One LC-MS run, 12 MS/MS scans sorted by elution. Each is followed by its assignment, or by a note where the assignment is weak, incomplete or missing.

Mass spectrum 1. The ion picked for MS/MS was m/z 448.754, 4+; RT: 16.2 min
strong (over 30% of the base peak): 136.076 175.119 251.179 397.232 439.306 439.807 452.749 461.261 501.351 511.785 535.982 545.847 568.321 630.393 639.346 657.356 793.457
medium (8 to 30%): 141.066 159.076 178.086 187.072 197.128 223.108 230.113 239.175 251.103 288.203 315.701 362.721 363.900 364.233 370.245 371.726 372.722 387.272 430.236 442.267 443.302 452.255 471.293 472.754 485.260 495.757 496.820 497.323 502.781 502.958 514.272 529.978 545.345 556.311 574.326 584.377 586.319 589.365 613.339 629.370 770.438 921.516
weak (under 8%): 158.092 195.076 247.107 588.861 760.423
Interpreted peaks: 175.12 y1, 288.20 y2, 501.35 y4, 251.18 y4^2+, 630.39 y5, 315.70 y5^2+, 793.46 y6, 397.23 y6^2+, 921.52 y7, 461.26 y7^2+, 511.79 y8^2+, 502.96 y13^3+, 535.98 y14^3+, 574.33 y15^3+, 187.07 b2, 442.27 b4, 556.31 b6, 657.36 b7, 770.44 b8, 158.09 y1-NH3, 452.26 y7-H2O^2+, 452.75 y7-NH3^2+, 502.78 y8-H2O^2+, 639.35 b7-H2O, 159.08 a2, 230.11 int. TQ, 370.25 int. VK(me2)GG, 136.08 imm(Y)
Potential peptides:
1) ADVK(me2)GGTLTQYEGK(me2)LR (prob. 85%)
Formula: C79H134N22O25
Theoretical neutral mass: 1790.9890 Da
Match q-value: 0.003
Organism: Mus musculus
Order not fixed by the main ion series: G13-K14

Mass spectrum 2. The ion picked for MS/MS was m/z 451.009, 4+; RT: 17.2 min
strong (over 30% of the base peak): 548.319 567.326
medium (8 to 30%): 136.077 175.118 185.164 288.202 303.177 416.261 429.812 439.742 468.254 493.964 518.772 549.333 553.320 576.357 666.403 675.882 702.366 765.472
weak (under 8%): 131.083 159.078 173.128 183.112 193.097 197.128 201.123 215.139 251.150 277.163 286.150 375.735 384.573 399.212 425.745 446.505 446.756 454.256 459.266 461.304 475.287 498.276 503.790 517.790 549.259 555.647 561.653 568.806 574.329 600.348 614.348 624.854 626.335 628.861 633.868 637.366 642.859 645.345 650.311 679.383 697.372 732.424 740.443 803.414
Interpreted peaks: 175.12 y1, 303.18 y2, 416.26 y3, 553.32 y4, 277.16 y4^2+, 666.40 y5, 765.47 y6, 461.30 y7^2+, 576.36 y9^2+, 384.57 y9^3+, 633.87 y10^2+, 740.44 y12^2+, 493.96 y12^3+, 548.32 y13^3+, 567.33 y14^3+, 425.75 y14^4+, 159.08 b2, 650.31 b6, 624.85 b11^2+, 286.15 y2-NH3, 131.08 a2, 446.51 precursor-H2O^4+, 446.76 precursor-NH3^4+, 251.15 int. LH, 136.08 imm(Y)
Potential peptides:
1) TGYGK(me2)DMVK(me2)VLHIQR (prob. 85%)
Formula: C81H137N23O21S
Theoretical neutral mass: 1800.0080 Da
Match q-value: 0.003
Organism: Mus musculus
Order not fixed by the main ion series: G4-K5, M7-V8

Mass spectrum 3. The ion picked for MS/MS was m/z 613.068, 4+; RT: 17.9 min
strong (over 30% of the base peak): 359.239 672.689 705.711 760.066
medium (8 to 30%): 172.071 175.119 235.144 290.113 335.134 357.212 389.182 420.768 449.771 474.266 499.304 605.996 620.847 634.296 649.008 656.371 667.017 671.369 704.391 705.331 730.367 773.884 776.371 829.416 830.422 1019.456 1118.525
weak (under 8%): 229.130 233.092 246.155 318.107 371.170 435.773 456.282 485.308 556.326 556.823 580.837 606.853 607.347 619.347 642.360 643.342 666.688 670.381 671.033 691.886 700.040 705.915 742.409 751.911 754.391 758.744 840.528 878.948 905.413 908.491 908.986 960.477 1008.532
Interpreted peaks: 175.12 y1, 246.16 y2, 359.24 y3, 474.27 y4, 634.30 y5, 705.33 y6, 776.37 y7, 905.41 y8, 1019.46 y9, 1118.53 y10, 730.37 y13^2+, 773.88 y14^2+, 830.42 y15^2+, 649.01 y17^3+, 1008.53 y18^2+, 672.69 y18^3+, 705.71 y19^3+, 760.07 y20^3+, 172.07 b2, 335.13 b3, 606.00 b17^3+, 229.13 y2-NH3, 318.11 b3-NH3, 357.21 int. AEK(me2), 456.28 int. VAEK(me2)
Potential peptides:
1) GNYVAEK(me2)ISGQK(me2)VNEAAC(cam)DIAR (prob. 90%)
Formula: C104H173N31O35S
Theoretical neutral mass: 2448.2431 Da
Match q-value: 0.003
Order not fixed by the main ion series: G1-N2, E6-K7, G10-K12

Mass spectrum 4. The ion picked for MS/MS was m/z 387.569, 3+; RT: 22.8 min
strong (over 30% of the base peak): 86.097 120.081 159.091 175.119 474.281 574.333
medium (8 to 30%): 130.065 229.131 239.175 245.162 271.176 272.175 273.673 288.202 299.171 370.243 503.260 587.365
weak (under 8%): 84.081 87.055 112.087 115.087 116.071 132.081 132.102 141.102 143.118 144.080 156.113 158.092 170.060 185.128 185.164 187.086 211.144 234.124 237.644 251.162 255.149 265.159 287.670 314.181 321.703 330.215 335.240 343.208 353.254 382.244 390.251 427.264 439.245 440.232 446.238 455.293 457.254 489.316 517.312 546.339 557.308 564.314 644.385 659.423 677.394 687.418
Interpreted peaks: 175.12 y1, 288.20 y2, 474.28 y3, 237.64 y3^2+, 587.37 y4, 644.39 y5, 370.24 b3, 517.31 b4, 574.33 b5, 287.67 b5^2+, 687.42 b6, 158.09 y1-NH3, 271.18 y2-NH3, 457.25 y3-NH3, 229.13 y3-NH3^2+, 314.18 y5-NH3^2+, 239.18 b2-NH3, 557.31 b5-NH3, 489.32 a4, 546.34 a5, 659.42 a6, 86.10 imm(L/I), 87.06 imm(N), 112.09 imm(R-NH3), 120.08 imm(F), 159.09 imm(W)
Potential peptides:
1) VK(me2)NFGIWLR (prob. 85%)
Formula: C57H89N15O11
Theoretical neutral mass: 1159.6866 Da
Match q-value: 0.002
Organism: Mus musculus
Order not fixed by the main ion series: V1-N3

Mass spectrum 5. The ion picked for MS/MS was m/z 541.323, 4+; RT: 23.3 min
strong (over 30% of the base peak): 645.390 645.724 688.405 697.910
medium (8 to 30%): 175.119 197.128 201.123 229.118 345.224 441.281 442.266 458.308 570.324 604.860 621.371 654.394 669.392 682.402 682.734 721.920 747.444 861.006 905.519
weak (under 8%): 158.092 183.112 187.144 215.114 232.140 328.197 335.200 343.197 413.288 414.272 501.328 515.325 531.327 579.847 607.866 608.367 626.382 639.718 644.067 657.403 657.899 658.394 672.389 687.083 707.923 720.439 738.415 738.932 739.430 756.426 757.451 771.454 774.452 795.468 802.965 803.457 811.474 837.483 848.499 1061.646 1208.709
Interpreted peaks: 175.12 y1, 232.14 y2, 345.22 y3, 458.31 y4, 621.37 y5, 720.44 y6, 848.50 y7, 905.52 y8, 1061.65 y9, 531.33 y9^2+, 1208.71 y10, 604.86 y10^2+, 654.39 y11^2+, 697.91 y12^2+, 747.44 y13^2+, 811.47 y14^2+, 861.01 y15^2+, 626.38 y16^3+, 645.39 y17^3+, 688.41 y18^3+, 229.12 b2, 442.27 b4, 669.39 b6, 335.20 b6^2+, 721.92 b13^2+, 771.45 b14^2+, 158.09 y1-NH3, 215.11 y2-NH3, 328.20 y3-NH3, 441.28 y4-NH3, 738.93 y13-NH3^2+, 802.97 y14-NH3^2+, 837.48 b8-H2O, 201.12 a2, 414.27 a4, 343.20 int. EGK(me2), 645.72 y17^3+ isotope, 739.43 y13-NH3^2+ isotope
Potential peptides:
1) VEGK(me2)VQVSVFK(me2)GQVYILGR (prob. 85%)
Formula: C101H168N26O26
Theoretical neutral mass: 2161.2623 Da
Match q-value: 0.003
Organism: Mus musculus
Order not fixed by the main ion series: none

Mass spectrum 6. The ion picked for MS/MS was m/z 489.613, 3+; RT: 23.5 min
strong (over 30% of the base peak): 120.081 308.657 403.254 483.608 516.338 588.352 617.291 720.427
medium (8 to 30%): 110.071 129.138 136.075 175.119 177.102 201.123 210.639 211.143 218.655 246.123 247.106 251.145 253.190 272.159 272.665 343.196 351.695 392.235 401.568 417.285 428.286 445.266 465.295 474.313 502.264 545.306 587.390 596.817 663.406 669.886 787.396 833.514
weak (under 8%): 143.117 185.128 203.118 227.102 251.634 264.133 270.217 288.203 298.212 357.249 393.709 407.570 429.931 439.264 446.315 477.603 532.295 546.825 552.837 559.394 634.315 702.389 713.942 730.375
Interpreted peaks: 403.25 y3, 516.34 y4, 663.41 y5, 720.43 y6, 833.51 y7, 552.84 y9^2+, 588.35 y10^2+, 669.89 y11^2+, 634.32 b5, 502.26 b4-NH3, 251.15 b4-H2O^2+, 251.63 b4-NH3^2+, 617.29 b5-NH3, 308.66 b5-H2O^2+, 730.38 b6-NH3, 787.40 b7-NH3, 393.71 b7-H2O^2+, 264.13 a2, 483.61 precursor-H2O^3+, 270.22 int. IK(me2), 272.16 int. K(me2)D, 343.20 int. AK(me2)D, 417.29 int. FIK(me2), 120.08 imm(F), 136.08 imm(Y)
Potential peptides:
1) QYAK(me2)DIGFIK(me2)LD (prob. 90%)
Formula: C70H111N15O19
Theoretical neutral mass: 1465.8181 Da
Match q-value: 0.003
Organism: Mus musculus
Order not fixed by the main ion series: K4-D5, K10-D12

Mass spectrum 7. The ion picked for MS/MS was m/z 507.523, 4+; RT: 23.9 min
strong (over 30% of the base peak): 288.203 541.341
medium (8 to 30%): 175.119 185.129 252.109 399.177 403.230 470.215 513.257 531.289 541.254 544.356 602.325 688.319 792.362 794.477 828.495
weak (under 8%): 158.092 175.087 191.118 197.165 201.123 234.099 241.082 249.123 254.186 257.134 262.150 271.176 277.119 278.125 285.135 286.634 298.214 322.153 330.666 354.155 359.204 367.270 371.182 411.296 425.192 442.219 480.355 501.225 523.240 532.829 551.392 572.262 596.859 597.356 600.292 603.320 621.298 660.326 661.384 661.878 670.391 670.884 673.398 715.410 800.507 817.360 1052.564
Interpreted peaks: 175.12 y1, 288.20 y2, 403.23 y3, 531.29 y4, 602.33 y5, 715.41 y6, 828.50 y7, 541.34 y9^2+, 252.11 b3, 399.18 b4, 470.22 b5, 541.25 b6, 688.32 b7, 817.36 b8, 600.29 b11^2+, 158.09 y1-NH3, 271.18 y2-NH3, 532.83 y9-NH3^2+, 596.86 y10-H2O^2+, 234.10 b3-H2O, 523.24 b6-H2O, 371.18 a4, 442.22 a5, 513.26 a6, 660.33 a7, 185.13 int. LA, 249.12 int. FE-CO, 254.19 int. PK(me2), 277.12 int. FE, 285.14 int. HF, 298.21 int. LLA, 367.27 int. PK(me2)L, 480.36 int. PK(me2)LL, 551.39 int. PK(me2)LLA, 597.36 y10-H2O^2+ isotope
Potential peptides:
1) GGHFAAFEEPK(me2)LLAQDIR (prob. 90%)
Formula: C93H143N25O26
Theoretical neutral mass: 2026.0636 Da
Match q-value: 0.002
Organism: Mus musculus
Order not fixed by the main ion series: G1-H3, P10-K11

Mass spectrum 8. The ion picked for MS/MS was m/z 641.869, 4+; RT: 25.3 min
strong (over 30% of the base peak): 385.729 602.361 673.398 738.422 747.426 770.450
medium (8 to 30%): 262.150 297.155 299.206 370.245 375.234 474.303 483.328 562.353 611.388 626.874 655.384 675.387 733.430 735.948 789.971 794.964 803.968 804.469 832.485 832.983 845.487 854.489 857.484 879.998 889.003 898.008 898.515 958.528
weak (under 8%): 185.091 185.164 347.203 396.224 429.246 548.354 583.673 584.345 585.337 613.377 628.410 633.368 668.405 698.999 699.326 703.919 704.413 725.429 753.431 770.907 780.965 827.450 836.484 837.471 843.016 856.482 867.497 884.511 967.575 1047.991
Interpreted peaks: 262.15 y2, 375.23 y3, 474.30 y4, 602.36 y5, 673.40 y6, 770.45 y7, 385.73 y7^2+, 857.48 y8, 429.25 y8^2+, 958.53 y9, 299.21 b3, 370.25 b4, 483.33 b5, 611.39 b6, 668.41 b7, 854.49 b8, 967.58 b9, 562.35 b10^2+, 626.87 b11^2+, 655.38 b12^2+, 747.43 b14^2+, 803.97 b15^2+, 898.01 b17^2+, 584.35 y5-H2O, 585.34 y5-NH3, 753.43 y7-NH3, 836.48 b8-H2O, 738.42 b14-H2O^2+, 794.96 b15-H2O^2+, 845.49 b16-H2O^2+, 889.00 b17-H2O^2+, 185.09 int. PS, 297.16 int. PAQ, 396.22 int. PAQV, 804.47 b15^2+ isotope, 898.52 b17^2+ isotope
Potential peptides:
1) AAK(me2)AIQGWLK(me2)EGPSLTSPAQVLSR (prob. 85%)
Formula: C116H194N32O33
Theoretical neutral mass: 2563.4486 Da
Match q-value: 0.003
Organism: Mus musculus
Order not fixed by the main ion series: A1-K3, P13-S14, S23-R24

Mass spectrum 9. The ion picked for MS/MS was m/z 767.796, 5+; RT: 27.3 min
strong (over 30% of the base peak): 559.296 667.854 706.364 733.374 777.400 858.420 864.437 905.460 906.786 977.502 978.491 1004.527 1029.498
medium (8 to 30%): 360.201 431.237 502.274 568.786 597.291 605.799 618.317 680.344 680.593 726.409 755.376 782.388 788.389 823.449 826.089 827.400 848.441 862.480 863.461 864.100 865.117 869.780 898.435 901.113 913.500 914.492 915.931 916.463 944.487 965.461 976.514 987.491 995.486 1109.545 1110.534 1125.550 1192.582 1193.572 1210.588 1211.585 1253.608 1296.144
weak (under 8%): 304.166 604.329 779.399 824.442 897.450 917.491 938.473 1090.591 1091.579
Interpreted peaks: 360.20 y3, 431.24 y4, 502.27 y5, 559.30 y6, 706.36 y7, 777.40 y8, 848.44 y9, 905.46 y10, 1004.53 y11, 568.79 b11^2+, 618.32 b12^2+, 667.85 b13^2+, 733.37 b14^2+, 788.39 b22^3+, 826.09 b23^3+, 864.10 b24^3+, 906.79 b25^3+, 944.49 b26^3+, 977.50 b27^3+, 864.44 b24^3+ isotope
Potential peptides:
1) VQANMGAK(me2)NHGVVMPDANK(me2)ENTLNQLVGAAFGAAGQR (prob. 30%)

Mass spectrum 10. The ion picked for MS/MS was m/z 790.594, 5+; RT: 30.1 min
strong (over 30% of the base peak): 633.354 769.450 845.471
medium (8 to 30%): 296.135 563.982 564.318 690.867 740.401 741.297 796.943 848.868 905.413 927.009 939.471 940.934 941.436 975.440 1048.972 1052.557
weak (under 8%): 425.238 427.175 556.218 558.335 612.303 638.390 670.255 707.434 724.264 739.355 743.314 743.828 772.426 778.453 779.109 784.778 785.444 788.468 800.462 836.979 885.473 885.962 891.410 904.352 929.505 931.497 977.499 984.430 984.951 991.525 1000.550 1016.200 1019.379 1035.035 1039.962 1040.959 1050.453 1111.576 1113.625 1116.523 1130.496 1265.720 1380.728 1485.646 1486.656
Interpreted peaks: 739.36 y5, 939.47 y7, 1052.56 y8, 633.35 y10^2+, 1380.73 y11, 690.87 y11^2+, 740.40 y12^2+, 796.94 y13^2+, 845.47 y14^2+, 563.98 y14^3+, 927.01 y15^2+, 991.53 y16^2+, 1035.04 y17^2+, 296.14 b3, 427.18 b4, 556.22 b5, 670.26 b6, 741.30 b7, 904.35 b8, 1019.38 b9, 1485.65 b12, 848.87 b14^2+, 905.41 b15^2+, 940.93 b16^2+, 1048.97 b18^2+, 1130.50 b19^2+, 724.26 b7-NH3, 975.44 b17-H2O^2+, 1039.96 b18-H2O^2+, 425.24 int. PLVD, 564.32 int. FYK(me2)P, 638.39 int. PLVDGK(me2), 941.44 b16^2+ isotope, 1486.66 b12 isotope
Potential peptides:
1) GTHMENAYDFYK(me2)PNLASEYPLVDGK(me2)LSIQC(cam)YLR (prob. 85%)
Formula: C179H270N44O53S2
Theoretical neutral mass: 3947.9226 Da
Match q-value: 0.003
Organism: Mus musculus
Order not fixed by the main ion series: G1-H3, F10-K12, P13-N14, G24-K25, S27-I28, Q29-R33

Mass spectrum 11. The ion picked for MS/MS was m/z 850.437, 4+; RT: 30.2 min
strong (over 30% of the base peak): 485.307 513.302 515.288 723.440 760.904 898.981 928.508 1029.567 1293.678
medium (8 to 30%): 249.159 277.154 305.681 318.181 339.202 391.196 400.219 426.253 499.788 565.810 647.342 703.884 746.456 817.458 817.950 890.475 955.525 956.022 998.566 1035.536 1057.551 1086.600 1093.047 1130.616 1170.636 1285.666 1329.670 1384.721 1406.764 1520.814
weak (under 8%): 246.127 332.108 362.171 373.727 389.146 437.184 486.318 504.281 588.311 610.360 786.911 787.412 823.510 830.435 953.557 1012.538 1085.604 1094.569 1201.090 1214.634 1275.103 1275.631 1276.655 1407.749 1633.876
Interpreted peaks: 746.46 y6, 373.73 y6^2+, 1029.57 y9, 515.29 y9^2+, 1130.62 y10, 565.81 y10^2+, 1293.68 y11, 647.34 y11^2+, 1406.76 y12, 703.88 y12^2+, 1520.81 y13, 760.90 y13^2+, 1633.88 y14, 817.46 y14^2+, 898.98 y15^2+, 955.53 y16^2+, 1035.54 y17^2+, 1093.05 y18^2+, 1201.09 y20^2+, 400.22 b3, 513.30 b4, 610.36 b5, 305.68 b5^2+, 723.44 b6, 426.25 b7^2+, 998.57 b8, 499.79 b8^2+, 1085.60 b9, 1214.63 b10, 1329.67 b11, 1012.54 y9-NH3, 1276.66 y11-NH3, 890.48 y15-NH3^2+, 485.31 a4, 249.16 int. LY-CO, 277.15 int. LY, 332.11 int. SED, 339.20 int. PLQ, 362.17 int. YTP, 389.15 int. DC(cam)L, 391.20 int. YLN, 437.18 int. C(cam)LY, 504.28 int. LYLN, 956.02 y16^2+ isotope
Potential peptides:
1) K(me2)ENIPLQFSEDC(cam)LYLNIYTPADLTK(me2)NSR (prob. 85%)
Formula: C152H240N38O48S
Theoretical neutral mass: 3397.7228 Da
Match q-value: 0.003
Organism: Mus musculus
Order not fixed by the main ion series: K1-N3, P20-D22, L23-R28

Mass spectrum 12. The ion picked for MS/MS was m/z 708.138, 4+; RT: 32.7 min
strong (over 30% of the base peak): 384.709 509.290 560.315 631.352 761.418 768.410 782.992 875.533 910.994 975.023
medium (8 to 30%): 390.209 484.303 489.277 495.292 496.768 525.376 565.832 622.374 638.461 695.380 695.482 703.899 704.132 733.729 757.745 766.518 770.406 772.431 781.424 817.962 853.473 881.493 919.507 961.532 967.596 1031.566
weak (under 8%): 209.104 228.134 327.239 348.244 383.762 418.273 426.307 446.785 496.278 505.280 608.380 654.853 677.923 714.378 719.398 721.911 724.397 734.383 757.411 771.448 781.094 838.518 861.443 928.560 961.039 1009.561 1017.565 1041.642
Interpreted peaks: 390.21 y4, 489.28 y5, 560.32 y6, 631.35 y7, 768.41 y8, 384.71 y8^2+, 881.49 y9, 1009.56 y10, 505.28 y10^2+, 654.85 y13^2+, 327.24 b3, 714.38 b7, 861.44 b8, 1017.57 b9, 509.29 b9^2+, 565.83 b10^2+, 622.37 b11^2+, 703.90 b12^2+, 761.42 b13^2+, 817.96 b14^2+, 853.47 b15^2+, 910.99 b16^2+, 975.02 b17^2+, 1031.57 b18^2+, 733.73 b19^3+, 757.41 b20^3+, 781.09 b21^3+, 496.28 y10-H2O^2+, 496.77 y10-NH3^2+, 209.10 int. HA, 228.13 int. AVG, 757.75 b20^3+ isotope, 781.42 b21^3+ isotope
Potential peptides:
1) GLK(me2)SGENFK(me2)LLYDLADQLHAAVGASR (prob. 85%)
Formula: C127H205N35O38
Theoretical neutral mass: 2828.5185 Da
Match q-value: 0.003
Organism: Mus musculus
Order not fixed by the main ion series: G1-K3, S4-N7, G23-R26

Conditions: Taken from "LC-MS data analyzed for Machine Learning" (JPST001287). The sample was sourced from Mus musculus. Method study using machine learning to classify true peptide chromatographic peaks versus noise in LC-MS/MS data. Tryptic digests of a single mouse liver were analysed unlabelled for algorithm training and evaluation, and as a 1:1 mixture of light and heavy dimethyl-labelled peptides for a quantitative test. Liver homogenized in phase-transfer surfactant, reduced (TCEP), alkylated (iodoacetamide), digested with trypsin and Lys-C, StageTip C18 desalted; optional light/heavy dimethyl labelling; nanoLC (EASY-nLC 1000, C18) with Q Exactive MS/MS. Sample conditions: strain: C57BL/6; material: liver; health: healthy adult male; extract: tryptic and Lys-C peptides; mix: light and heavy dimethyl-labelled liver digest 1:1. Digestion: trypsin. MS/MS acquired on Q Exactive.